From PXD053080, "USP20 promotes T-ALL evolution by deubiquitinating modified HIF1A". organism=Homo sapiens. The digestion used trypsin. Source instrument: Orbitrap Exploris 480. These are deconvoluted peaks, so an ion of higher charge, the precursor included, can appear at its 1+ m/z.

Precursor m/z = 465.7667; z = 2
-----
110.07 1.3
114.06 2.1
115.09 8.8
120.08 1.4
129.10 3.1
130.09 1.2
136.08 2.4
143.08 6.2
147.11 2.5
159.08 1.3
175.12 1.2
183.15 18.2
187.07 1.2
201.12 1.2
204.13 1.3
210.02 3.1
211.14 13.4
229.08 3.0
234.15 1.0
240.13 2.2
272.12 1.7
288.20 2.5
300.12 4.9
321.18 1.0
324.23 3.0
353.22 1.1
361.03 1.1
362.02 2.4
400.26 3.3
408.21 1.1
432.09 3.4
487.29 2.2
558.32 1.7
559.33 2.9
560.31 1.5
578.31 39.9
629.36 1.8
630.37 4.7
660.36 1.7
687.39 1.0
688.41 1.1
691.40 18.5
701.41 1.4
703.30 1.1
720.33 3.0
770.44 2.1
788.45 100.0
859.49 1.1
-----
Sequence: AAPLLGSSSK, very high
Modifications: none; Elemental formula: C40H71N11O14; Error: +0.7 ppm; Intensity explained: 78%; Stretches of unproven order: L5-G6
What each peak is: a2 at 115.09, y1-H2O at 129.10, y1-NH3 at 130.09, b2 at 143.08, y1 at 147.11, internal-PL-CO at 183.15, internal-PL at 211.14, y2 at 234.15, b3 at 240.13, y3 at 321.18, internal-PLL at 324.23, b4 at 353.22, y4 at 408.21, y6 at 578.31, y7 at 691.40, y8-H2O at 770.44, y8 at 788.45, y9 at 859.49